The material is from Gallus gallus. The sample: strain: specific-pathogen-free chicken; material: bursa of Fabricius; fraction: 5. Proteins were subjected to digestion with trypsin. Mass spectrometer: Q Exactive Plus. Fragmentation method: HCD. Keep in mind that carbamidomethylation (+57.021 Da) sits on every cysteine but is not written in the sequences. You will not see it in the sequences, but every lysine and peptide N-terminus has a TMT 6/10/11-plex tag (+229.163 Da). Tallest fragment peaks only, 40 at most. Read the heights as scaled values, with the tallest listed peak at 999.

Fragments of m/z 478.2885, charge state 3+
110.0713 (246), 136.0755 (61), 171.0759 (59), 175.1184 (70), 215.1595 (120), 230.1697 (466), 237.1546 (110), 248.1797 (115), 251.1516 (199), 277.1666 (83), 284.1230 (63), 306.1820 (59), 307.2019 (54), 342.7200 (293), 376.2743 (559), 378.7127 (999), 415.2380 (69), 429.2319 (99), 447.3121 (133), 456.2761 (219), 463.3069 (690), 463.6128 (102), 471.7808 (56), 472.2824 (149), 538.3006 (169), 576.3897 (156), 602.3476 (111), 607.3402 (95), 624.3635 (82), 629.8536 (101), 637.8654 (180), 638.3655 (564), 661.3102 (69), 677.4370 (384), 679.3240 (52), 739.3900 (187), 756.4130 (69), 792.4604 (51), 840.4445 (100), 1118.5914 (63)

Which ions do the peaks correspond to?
{"y1": 376.2743, "y2": 463.3069, "y3": 576.3897, "y4": 677.4370, "y5": 792.4604, "b2++": 237.1546, "b5": 756.4130, "b5++": 378.7127, "b6++": 429.2319, "b2-NH3": 456.2761, "b3-NH3++": 277.1666, "b4-NH3": 624.3635, "b5-NH3": 739.3900, "b6-NH3": 840.4445, "p-H2O+++": 472.2824, "int. PAD": 284.1230, "whole tag": 230.1697}

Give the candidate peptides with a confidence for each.
SRPADTISK
Estimated confidence: high, 99%

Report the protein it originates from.
Endothelial cell adhesion molecule (ESAM, A0A8V0ZTK3), residues 348 to 356.

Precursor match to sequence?
The deviation from the calculated m/z of 478.2890 is -1.0 ppm.

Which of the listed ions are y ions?
y1, y2, y3, y4 and y5.

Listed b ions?
b2, b5 and b6.